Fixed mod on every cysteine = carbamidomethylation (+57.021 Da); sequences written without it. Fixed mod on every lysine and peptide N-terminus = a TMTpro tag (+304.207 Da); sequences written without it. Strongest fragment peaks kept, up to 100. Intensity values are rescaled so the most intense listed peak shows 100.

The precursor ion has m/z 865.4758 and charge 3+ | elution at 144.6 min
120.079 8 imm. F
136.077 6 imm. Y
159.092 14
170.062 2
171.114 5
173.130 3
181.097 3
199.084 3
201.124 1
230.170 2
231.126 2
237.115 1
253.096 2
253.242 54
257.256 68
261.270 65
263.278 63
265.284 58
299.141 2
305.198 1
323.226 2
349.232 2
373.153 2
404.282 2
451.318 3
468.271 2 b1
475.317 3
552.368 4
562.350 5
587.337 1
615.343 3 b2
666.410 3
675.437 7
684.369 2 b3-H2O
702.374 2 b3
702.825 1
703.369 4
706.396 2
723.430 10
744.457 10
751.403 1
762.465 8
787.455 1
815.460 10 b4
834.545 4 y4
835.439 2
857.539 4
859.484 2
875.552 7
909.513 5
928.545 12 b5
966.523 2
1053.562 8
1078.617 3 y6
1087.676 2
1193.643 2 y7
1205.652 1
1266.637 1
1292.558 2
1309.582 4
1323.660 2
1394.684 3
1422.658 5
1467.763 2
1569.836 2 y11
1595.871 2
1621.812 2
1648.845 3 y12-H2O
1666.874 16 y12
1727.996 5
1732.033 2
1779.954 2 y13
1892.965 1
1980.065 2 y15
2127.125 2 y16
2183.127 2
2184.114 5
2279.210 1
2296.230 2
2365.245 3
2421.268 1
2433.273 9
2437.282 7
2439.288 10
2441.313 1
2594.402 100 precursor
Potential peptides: {"YFSLIPTGFADEDINKR": "good, 90%"}
Chemical formula: C107[13C]14H186N24[15N]4O34; Error: +0.7 ppm; Bond coverage: 9 of 16; Residues whose order the peaks leave open: T7-A10, E12-D13, I14-R17

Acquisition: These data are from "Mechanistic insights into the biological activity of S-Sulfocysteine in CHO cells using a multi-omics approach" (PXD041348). Source organism: Cricetulus griseus. The sample: run type: fraction series; strain: CHO-K1 GS; material: cells; extract: tryptic peptides, high pH reversed-phase fraction; fraction: fraction 4. Proteins were cut into peptides with trypsin. Recorded on timsTOF Pro.